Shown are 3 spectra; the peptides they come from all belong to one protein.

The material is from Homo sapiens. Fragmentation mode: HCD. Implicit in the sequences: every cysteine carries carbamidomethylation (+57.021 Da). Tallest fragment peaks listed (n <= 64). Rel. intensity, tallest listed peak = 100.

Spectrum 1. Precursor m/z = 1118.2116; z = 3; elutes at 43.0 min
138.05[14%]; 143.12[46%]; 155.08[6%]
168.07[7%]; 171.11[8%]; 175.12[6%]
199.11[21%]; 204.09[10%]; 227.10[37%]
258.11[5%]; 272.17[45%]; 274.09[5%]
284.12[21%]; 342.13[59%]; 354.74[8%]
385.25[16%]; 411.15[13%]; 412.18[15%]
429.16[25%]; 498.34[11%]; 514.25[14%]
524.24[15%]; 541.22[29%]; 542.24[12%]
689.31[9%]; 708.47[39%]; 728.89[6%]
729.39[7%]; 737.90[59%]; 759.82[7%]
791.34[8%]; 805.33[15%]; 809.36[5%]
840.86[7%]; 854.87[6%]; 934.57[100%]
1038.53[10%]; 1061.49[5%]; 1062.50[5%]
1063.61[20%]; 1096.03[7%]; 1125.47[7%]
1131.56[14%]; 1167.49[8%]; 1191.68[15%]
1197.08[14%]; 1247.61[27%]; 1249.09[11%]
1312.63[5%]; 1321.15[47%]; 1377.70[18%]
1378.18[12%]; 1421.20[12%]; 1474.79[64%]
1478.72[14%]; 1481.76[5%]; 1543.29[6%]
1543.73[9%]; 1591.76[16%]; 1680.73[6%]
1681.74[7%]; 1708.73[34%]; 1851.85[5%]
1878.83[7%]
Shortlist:
  GIPEDSIFTMADRGECVPGEQEPEPILIPR | very strong, 99%
Peak identities:
138.05[14%] <n/a>; 143.12[46%] <a2+>; 155.08[6%] <internal-PG>
168.07[7%] <n/a>; 171.11[8%] <b2+>; 175.12[6%] <y1+>
199.11[21%] <internal-PE-CO>; 204.09[10%] <n/a>; 227.10[37%] <internal-PE>
258.11[5%] <internal-EQ>; 272.17[45%] <y2+>; 274.09[5%] <n/a>
284.12[21%] <internal-PGE>; 342.13[59%] <internal-PED>; 354.74[8%] <y6++>
385.25[16%] <y3+>; 411.15[13%] <n/a>; 412.18[15%] <internal-PGEQ>
429.16[25%] <internal-PEDS>; 498.34[11%] <y4+>; 514.25[14%] <n/a>
524.24[15%] <n/a>; 541.22[29%] <internal-PGEQE>; 542.24[12%] <n/a>
689.31[9%] <internal-PEDSIF>; 708.47[39%] <y6+>; 728.89[6%] <y13-H2O++>
729.39[7%] <y13-H2O++ isotope>; 737.90[59%] <y13++>; 759.82[7%] <n/a>
791.34[8%] <n/a>; 805.33[15%] <n/a>; 809.36[5%] <n/a>
840.86[7%] <n/a>; 854.87[6%] <n/a>; 934.57[100%] <y8+>
1038.53[10%] <y18++>; 1061.49[5%] <n/a>; 1062.50[5%] <n/a>
1063.61[20%] <y9+>; 1096.03[7%] <y19++>; 1125.47[7%] <n/a>
1131.56[14%] <y20++>; 1167.49[8%] <n/a>; 1191.68[15%] <y10+>
1197.08[14%] <y21++>; 1247.61[27%] <y22++>; 1249.09[11%] <n/a>
1312.63[5%] <y23-NH3++>; 1321.15[47%] <y23++>; 1377.70[18%] <n/a>
1378.18[12%] <n/a>; 1421.20[12%] <y25++>; 1474.79[64%] <y13+>
1478.72[14%] <y26++>; 1481.76[5%] <n/a>; 1543.29[6%] <n/a>
1543.73[9%] <n/a>; 1591.76[16%] <y28++>; 1680.73[6%] <n/a>
1681.74[7%] <n/a>; 1708.73[34%] <n/a>; 1851.85[5%] <n/a>
1878.83[7%] <b17+>

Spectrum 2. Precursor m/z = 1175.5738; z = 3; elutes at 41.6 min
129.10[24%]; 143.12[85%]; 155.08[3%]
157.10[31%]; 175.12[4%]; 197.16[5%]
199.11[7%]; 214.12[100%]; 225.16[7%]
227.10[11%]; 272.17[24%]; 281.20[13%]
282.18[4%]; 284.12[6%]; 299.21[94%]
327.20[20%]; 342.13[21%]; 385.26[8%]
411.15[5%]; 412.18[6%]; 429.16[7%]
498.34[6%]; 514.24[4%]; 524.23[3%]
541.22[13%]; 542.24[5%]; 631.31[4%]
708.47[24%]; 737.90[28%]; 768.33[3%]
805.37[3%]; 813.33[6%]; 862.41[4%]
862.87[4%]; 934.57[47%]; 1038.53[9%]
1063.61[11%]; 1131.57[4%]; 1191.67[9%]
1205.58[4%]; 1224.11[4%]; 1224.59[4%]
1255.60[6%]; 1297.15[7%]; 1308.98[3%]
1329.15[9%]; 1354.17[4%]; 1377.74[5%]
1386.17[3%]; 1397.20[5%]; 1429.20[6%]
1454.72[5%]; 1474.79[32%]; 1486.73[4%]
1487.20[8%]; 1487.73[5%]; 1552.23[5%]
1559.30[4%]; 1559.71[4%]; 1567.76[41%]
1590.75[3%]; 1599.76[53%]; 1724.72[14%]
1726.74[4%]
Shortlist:
  GVGIPEDSIFTM(+15.99)ADRGECVPGEQEPEPILIPR | very strong, 99%
Peak identities:
129.10[24%] <a2+>; 143.12[85%] <n/a>; 155.08[3%] <internal-PG>
157.10[31%] <b2+>; 175.12[4%] <y1+>; 197.16[5%] <n/a>
199.11[7%] <internal-PE-CO>; 214.12[100%] <b3+>; 225.16[7%] <n/a>
227.10[11%] <internal-PE>; 272.17[24%] <y2+>; 281.20[13%] <n/a>
282.18[4%] <n/a>; 284.12[6%] <internal-PGE>; 299.21[94%] <a4+>
327.20[20%] <b4+>; 342.13[21%] <internal-PED>; 385.26[8%] <y3+>
411.15[5%] <n/a>; 412.18[6%] <internal-PGEQ>; 429.16[7%] <internal-PEDS>
498.34[6%] <y4+>; 514.24[4%] <n/a>; 524.23[3%] <n/a>
541.22[13%] <internal-PGEQE>; 542.24[5%] <n/a>; 631.31[4%] <n/a>
708.47[24%] <y6+>; 737.90[28%] <y13++>; 768.33[3%] <n/a>
805.37[3%] <n/a>; 813.33[6%] <n/a>; 862.41[4%] <n/a>
862.87[4%] <n/a>; 934.57[47%] <y8+>; 1038.53[9%] <y18++>
1063.61[11%] <y9+>; 1131.57[4%] <y20++>; 1191.67[9%] <y10+>
1205.58[4%] <n/a>; 1224.11[4%] <n/a>; 1224.59[4%] <n/a>
1255.60[6%] <y22++>; 1297.15[7%] <n/a>; 1308.98[3%] <n/a>
1329.15[9%] <y23++>; 1354.17[4%] <n/a>; 1377.74[5%] <y12+>
1386.17[3%] <n/a>; 1397.20[5%] <y25-CH4SO++>; 1429.20[6%] <y25++>
1454.72[5%] <n/a>; 1474.79[32%] <y13+>; 1486.73[4%] <n/a>
1487.20[8%] <n/a>; 1487.73[5%] <n/a>; 1552.23[5%] <n/a>
1559.30[4%] <n/a>; 1559.71[4%] <n/a>; 1567.76[41%] <y28-CH4SO++>
1590.75[3%] <y28-H2O++>; 1599.76[53%] <y28++>; 1724.72[14%] <n/a>
1726.74[4%] <n/a>

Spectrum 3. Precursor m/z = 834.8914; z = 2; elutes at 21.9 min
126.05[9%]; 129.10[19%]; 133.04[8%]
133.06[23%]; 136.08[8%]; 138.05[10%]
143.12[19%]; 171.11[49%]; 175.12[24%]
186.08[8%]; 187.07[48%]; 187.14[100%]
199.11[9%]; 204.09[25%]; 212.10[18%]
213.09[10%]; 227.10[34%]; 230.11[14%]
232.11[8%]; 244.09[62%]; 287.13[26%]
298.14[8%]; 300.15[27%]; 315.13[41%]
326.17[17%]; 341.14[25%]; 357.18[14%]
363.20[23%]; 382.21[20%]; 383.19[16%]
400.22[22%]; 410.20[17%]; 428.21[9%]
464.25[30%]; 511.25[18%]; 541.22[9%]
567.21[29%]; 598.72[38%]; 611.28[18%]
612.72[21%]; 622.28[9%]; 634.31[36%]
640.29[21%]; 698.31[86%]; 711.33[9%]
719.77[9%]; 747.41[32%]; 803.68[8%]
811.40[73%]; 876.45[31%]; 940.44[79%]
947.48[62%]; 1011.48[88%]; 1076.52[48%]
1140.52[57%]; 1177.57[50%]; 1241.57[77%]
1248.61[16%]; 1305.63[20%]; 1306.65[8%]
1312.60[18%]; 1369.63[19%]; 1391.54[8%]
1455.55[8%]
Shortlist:
  LGEGATEAEISM(+15.99)TSTR | very strong, 99%
Peak identities:
126.05[9%] <n/a>; 129.10[19%] <n/a>; 133.04[8%] <n/a>
133.06[23%] <n/a>; 136.08[8%] <n/a>; 138.05[10%] <n/a>
143.12[19%] <a2+>; 171.11[49%] <b2+>; 175.12[24%] <y1+>
186.08[8%] <n/a>; 187.07[48%] <internal-GE>; 187.14[100%] <n/a>
199.11[9%] <n/a>; 204.09[25%] <n/a>; 212.10[18%] <internal-GAT-H2O>
213.09[10%] <n/a>; 227.10[34%] <n/a>; 230.11[14%] <internal-GAT>
232.11[8%] <n/a>; 244.09[62%] <internal-GEG>; 287.13[26%] <n/a>
298.14[8%] <n/a>; 300.15[27%] <b3+>; 315.13[41%] <internal-GEGA>
326.17[17%] <n/a>; 341.14[25%] <n/a>; 357.18[14%] <b4+>
363.20[23%] <y3+>; 382.21[20%] <n/a>; 383.19[16%] <n/a>
400.22[22%] <a5+>; 410.20[17%] <b5-H2O+>; 428.21[9%] <b5+>
464.25[30%] <y4+>; 511.25[18%] <b6-H2O+>; 541.22[9%] <n/a>
567.21[29%] <n/a>; 598.72[38%] <n/a>; 611.28[18%] <y5+>
612.72[21%] <n/a>; 622.28[9%] <n/a>; 634.31[36%] <y6-CH4SO+>
640.29[21%] <b7-H2O+>; 698.31[86%] <y6+>; 711.33[9%] <b8-H2O+>
719.77[9%] <n/a>; 747.41[32%] <n/a>; 803.68[8%] <n/a>
811.40[73%] <y7+>; 876.45[31%] <n/a>; 940.44[79%] <y8+>
947.48[62%] <y9-CH4SO+>; 1011.48[88%] <y9+>; 1076.52[48%] <y10-CH4SO+>
1140.52[57%] <y10+>; 1177.57[50%] <y11-CH4SO+>; 1241.57[77%] <y11+>
1248.61[16%] <y12-CH4SO+>; 1305.63[20%] <y13-CH4SO+>; 1306.65[8%] <n/a>
1312.60[18%] <y12+>; 1369.63[19%] <y13+>; 1391.54[8%] <n/a>
1455.55[8%] <n/a>

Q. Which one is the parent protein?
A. Protein AMBP (AMBP, P02760).

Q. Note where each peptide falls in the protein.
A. LGEGATEAEISMTSTR (70-85), GVGIPEDSIFTMADRGECVPGEQEPEPILIPR (171-202), GIPEDSIFTMADRGECVPGEQEPEPILIPR (173-202).

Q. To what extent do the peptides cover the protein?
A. 48 of 352 residues (14%).